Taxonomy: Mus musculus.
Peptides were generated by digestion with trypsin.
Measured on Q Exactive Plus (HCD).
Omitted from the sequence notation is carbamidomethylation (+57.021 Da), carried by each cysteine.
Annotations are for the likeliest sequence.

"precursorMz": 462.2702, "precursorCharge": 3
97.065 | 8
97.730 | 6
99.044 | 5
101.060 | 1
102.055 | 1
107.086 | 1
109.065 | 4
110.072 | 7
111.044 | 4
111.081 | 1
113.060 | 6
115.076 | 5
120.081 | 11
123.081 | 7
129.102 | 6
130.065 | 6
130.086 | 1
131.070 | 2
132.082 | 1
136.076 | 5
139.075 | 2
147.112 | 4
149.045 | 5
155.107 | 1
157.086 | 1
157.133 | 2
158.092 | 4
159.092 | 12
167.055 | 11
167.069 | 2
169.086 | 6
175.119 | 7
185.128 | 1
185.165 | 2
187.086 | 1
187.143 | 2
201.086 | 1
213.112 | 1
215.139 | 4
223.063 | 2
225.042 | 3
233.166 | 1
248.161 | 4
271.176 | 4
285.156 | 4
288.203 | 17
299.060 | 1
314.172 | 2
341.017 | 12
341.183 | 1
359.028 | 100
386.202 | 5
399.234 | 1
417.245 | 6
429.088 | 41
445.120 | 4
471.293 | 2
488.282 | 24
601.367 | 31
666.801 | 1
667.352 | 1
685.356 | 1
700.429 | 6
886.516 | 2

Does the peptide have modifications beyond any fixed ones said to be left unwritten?
No modification to report.

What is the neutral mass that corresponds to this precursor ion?
1383.789 Da, calculated as (m/z − 1.00728) × 3.

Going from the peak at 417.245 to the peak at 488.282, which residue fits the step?
The spacing comes out at 71.037. That corresponds to alanine (A), residue mass 71.037.

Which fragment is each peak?
y1 +R 175.119
y2 +L 288.203
y3 +E 417.245
y4 +A 488.282
y5 +L 601.367
y6 +V 700.429
y7 +W 886.516
b2 +LT 215.139
b4 +NG 386.202
b6 +IW 685.356
y1-17 158.092
y2-17 271.176
y3-18 399.234
b6-18 667.352
a2 187.143
internal-NGI 285.156
internal-LAE 314.172
imm E 102.055
imm W 159.092

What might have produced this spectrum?
LTNGIWVLAELR
Match probability: 99%

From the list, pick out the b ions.
b2, b4 and b6.

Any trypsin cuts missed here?
Count: 0.

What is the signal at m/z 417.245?
You are looking at y3 at m/z 417.245, which corresponds to the last 3 residues (ELR), charge 1+.